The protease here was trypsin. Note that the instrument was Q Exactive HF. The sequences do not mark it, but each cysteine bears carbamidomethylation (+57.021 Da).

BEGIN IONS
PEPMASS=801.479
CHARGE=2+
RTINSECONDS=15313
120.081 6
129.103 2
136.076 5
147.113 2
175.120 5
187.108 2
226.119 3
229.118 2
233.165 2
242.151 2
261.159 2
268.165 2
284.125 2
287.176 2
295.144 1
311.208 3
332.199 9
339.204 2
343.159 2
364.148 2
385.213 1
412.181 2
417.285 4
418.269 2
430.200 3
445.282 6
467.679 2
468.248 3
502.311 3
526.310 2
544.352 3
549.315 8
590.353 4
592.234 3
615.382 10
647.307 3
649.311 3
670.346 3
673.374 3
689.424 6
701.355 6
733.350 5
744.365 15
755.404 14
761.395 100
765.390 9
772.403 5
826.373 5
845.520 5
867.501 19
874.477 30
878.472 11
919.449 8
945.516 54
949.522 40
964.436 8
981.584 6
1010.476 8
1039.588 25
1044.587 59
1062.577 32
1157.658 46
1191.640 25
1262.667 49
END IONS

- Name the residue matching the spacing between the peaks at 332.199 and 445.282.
  The gap equals 113.083 and corresponds to leucine or isoleucine (L/I), which has a residue mass of 113.084.

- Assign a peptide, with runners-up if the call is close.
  {"IAFIIVALPPGYTAR": "99%"}

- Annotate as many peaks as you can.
  y7 (761.395), y10 (1044.587), y9 (945.516), y11 (1157.658), y8 (874.477), y7-NH3 (744.365), b3 (332.199), b4 (445.282), F immonium (120.081), Y immonium (136.076), y1 (175.120), a4 (417.285), internal-FI-CO (233.165), internal-FI (261.159)

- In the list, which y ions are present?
  y1, y7, y8, y9, y10 and y11.

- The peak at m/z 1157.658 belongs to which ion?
  m/z 1157.658 represents y11, namely the last 11 residues (IVALPPGYTAR), charge 1+.

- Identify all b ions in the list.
  b3 and b4.

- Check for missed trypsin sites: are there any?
  None.